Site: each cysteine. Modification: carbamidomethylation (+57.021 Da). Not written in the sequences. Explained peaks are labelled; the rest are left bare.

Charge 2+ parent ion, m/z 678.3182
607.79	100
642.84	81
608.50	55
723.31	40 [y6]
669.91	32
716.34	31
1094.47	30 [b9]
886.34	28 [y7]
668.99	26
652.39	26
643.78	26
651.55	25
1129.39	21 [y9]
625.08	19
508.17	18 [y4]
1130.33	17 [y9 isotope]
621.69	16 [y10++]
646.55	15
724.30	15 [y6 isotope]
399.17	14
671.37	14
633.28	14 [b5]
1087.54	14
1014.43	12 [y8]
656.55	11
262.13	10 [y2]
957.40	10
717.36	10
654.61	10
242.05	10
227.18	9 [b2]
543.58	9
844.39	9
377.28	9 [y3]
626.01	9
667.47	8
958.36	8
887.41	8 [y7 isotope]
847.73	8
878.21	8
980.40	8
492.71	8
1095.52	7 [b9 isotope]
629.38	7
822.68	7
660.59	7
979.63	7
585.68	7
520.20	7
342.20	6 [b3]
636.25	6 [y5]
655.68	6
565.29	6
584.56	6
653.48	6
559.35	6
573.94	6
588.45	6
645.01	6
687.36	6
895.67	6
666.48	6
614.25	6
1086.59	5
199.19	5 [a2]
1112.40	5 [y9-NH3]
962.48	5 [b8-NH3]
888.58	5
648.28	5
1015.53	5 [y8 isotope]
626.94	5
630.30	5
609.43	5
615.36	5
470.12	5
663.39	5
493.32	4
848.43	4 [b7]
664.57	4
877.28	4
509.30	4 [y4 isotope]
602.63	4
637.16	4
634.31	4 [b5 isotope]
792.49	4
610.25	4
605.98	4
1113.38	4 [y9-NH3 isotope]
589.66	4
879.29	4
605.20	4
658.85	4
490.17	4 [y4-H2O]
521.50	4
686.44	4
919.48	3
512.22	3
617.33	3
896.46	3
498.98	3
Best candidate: ILDQYSQMDSR
Match probability: 0.99
Modified residues: none; Intensity explained: 27%; From protein: Glycosyl transferase family 2 (B2M23_07250, A0AAC9QTE5); Residues: 228-238; Taxon: Eubacterium limosum

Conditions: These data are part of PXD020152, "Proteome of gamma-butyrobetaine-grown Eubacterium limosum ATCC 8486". The sample was taken from Eubacterium limosum. Cells lysed (RIPA, urea/thiourea), TCA precipitated, reduced, alkylated, trypsin digested; online 2D LC (high-pH C18 in 8 fractions, then low-pH C18) on Orbitrap Fusion, data-dependent MS/MS. Recorded for this sample: strain: ATCC 8486; genome: CP019962.1; material: cells; treatment: gamma-butyrobetaine as growth substrate; dose: 50 mM; medium: defined anaerobic low salt medium. The protease used was trypsin. Instrument used: Orbitrap Fusion. Low-resolution MS/MS; allow 0.5 m/z on fragment masses.